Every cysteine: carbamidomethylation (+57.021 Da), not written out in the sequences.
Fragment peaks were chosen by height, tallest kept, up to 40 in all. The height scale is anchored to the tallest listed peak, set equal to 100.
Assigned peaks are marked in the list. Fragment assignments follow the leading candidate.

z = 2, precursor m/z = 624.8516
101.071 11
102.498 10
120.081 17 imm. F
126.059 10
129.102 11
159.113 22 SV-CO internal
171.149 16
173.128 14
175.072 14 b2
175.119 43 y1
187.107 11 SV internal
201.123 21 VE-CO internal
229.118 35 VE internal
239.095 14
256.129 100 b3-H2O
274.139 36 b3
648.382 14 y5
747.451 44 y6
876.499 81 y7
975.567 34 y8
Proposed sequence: SSVVEVVNLFR
Est. probability: 0.99
Modified residues: none
Monoisotopic mass: 1247.6874 Da
Precursor mass error: +1.0 ppm
Measured neutral mass: 1247.689 Da
Order taken from the database: V7-F10

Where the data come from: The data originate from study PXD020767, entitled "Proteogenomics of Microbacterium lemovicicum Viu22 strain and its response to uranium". The sample under study is from Microbacterium sp. LEw-1055. Recorded for this sample: strain: Viu22. The protease used was trypsin. The instrument in this experiment was Q Exactive HF.